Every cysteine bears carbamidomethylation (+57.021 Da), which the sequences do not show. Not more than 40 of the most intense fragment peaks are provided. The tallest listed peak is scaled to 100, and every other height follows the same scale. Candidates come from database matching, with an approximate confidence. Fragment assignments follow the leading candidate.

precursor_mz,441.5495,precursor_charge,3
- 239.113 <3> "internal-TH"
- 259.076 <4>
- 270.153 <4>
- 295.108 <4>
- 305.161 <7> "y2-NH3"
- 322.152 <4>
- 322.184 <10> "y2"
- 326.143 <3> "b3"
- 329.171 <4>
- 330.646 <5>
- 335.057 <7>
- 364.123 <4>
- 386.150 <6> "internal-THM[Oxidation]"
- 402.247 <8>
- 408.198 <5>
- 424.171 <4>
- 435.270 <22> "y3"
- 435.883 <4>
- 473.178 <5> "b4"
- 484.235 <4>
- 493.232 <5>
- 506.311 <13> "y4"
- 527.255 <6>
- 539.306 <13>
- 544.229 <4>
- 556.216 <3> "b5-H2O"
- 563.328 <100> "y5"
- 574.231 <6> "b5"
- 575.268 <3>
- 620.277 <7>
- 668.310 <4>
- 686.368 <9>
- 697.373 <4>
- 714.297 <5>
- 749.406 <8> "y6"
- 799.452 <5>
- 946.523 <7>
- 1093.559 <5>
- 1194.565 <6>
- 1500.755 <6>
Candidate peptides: {"STHM[Oxidation]TWGALFR": "99%"}
Molecular formula: C59H87N17O16S
Monoisotopic mass: 1321.6237 Da
Protein match: Exportin-5 (Xpo5, Q924C1)
Protein positions: 370-380
Measured neutral mass: 1321.627 Da
Stretches of unproven order: S1-H3, F10-R11

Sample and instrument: The sample material stems from Mus musculus. Sample details: treatment: proximity-dependent biotinylation of Lima1 interactors; extract: anti-biotin antibody enrichment of biotinylated peptides. Enzymatic digestion was performed using trypsin. Acquired on timsTOF Pro. Fragment m/z values are singly charged equivalents where a charge could be assigned, and as recorded otherwise.